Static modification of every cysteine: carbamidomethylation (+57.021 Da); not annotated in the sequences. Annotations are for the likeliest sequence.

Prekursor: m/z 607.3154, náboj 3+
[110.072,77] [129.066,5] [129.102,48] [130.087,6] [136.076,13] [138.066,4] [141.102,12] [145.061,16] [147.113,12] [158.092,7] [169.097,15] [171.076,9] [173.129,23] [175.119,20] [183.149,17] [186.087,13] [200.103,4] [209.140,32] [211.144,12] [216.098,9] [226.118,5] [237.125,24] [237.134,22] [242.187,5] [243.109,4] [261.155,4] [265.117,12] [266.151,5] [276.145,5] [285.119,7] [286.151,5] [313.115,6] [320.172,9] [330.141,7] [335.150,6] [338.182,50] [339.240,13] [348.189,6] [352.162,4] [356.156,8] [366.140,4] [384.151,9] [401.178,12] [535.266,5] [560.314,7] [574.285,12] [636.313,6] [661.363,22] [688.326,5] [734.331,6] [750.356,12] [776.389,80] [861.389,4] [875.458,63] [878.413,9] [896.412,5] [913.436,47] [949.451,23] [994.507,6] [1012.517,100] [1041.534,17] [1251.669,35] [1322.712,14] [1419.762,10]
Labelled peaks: 129.102 is y1-H2O+; 913.436 is y8+; 1251.669 is y11+; 1041.534 is y9+; 145.061 is b2+; 1322.712 is y12+; 339.240 is int. PLK; 574.285 is y5+; 401.178 is b5+; 147.113 is y1+; 1419.762 is y13+; 216.098 is b3+; 384.151 is b5-NH3+; 330.141 is b4+; 348.189 is y3+; 313.115 is b4-NH3+; 130.087 is y1-NH3+; 688.326 is y6+; 896.412 is y8-NH3+; 266.151 is int. PAP; 261.155 is y2+; 243.109 is int. GAN
Likeliest peptide: SGANAPAPLKPQNPESNK 99%
Explained intensity: 28%
Backbone bonds with an ion: 13 of 17
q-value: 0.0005
Precursor neutral mass: 1818.924 Da

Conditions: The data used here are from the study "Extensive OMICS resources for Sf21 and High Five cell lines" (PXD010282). The study's record names Spodoptera frugiperda and Trichoplusia ni. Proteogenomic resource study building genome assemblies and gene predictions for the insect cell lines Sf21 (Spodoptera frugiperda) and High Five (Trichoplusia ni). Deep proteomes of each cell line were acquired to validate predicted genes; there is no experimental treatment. Experimental condition: strain: Sf21; material: cells; extract: tryptic peptides, high pH reversed-phase prefractionated; method: MaxQuant Andromeda peak list, HCD FTMS. For digestion, trypsin was used. Fragments with a clear isotope pattern were recalculated as singly charged ions.